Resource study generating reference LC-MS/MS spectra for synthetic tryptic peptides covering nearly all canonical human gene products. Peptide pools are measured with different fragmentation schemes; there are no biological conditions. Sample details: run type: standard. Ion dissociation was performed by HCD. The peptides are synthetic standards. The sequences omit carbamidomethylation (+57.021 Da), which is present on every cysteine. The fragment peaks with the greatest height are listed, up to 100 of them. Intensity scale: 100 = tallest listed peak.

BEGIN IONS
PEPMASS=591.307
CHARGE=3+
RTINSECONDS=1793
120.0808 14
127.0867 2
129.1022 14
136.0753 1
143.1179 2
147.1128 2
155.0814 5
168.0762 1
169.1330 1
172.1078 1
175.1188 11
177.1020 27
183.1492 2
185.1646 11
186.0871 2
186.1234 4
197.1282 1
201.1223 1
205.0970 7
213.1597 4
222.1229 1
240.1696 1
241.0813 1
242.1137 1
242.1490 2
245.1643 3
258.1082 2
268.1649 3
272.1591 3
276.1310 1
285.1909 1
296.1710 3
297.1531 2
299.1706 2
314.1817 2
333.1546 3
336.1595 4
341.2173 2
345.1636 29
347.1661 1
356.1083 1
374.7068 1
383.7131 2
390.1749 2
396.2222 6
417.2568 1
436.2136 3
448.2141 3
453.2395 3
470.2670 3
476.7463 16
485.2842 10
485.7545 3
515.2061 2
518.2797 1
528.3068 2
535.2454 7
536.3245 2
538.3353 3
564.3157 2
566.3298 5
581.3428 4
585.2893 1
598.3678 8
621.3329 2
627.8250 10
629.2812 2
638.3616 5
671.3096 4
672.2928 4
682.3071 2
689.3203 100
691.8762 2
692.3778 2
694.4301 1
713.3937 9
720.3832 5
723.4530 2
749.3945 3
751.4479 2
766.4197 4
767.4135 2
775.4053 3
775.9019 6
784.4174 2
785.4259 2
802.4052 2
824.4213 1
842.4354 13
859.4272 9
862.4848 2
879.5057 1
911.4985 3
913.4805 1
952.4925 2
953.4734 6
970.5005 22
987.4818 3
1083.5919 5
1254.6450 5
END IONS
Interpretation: GFQGKPGLQGLPGSTGDR (0.99)
Mods: none; Calculated monoisotopic mass: 1770.9013 Da; Share of listed intensity explained: 69%; Backbone bonds with an ion: 12 of 17; Stretches of unproven order: G1-F2, P6-L8, P12-G13, G16-D17
Identified fragments: 120.08 [imm. F], 127.09 [int PG-28], 155.08 [int PG], 175.12 [y1], 177.10 [a2], 186.09 [int QG], 186.12 [int GK], 205.10 [b2], 242.11 [int PGS], 242.15 [int LQ], 268.16 [int PGL], 299.17 [int GLQ], 314.18 [int QGK], 333.15 [b3], 336.16 [y7-18^2], 345.16 [y7^2], 347.17 [y3], 390.17 [b4], 396.22 [int PGLQ], 448.21 [y4], 476.75 [b10-18^2], 485.75 [b10^2], 515.21 [int PGSTGD], 535.25 [y5], 566.33 [int PGLQGL], 627.83 [y13^2], 671.31 [y7-18], 672.29 [y7-17], 689.32 [y7], 691.88 [y14^2], 692.38 [y14^2 isotope], 720.38 [y15^2], 767.41 [b8-18], 775.41 [y16-18^2], 775.90 [y16-17^2], 784.42 [y16^2], 785.43 [b8], 802.41 [y8], 859.43 [y9], 913.48 [b9], 952.49 [b10-18], 953.47 [b10-17], 970.50 [b10], 987.48 [y10], 1083.59 [b11], 1254.65 [y13]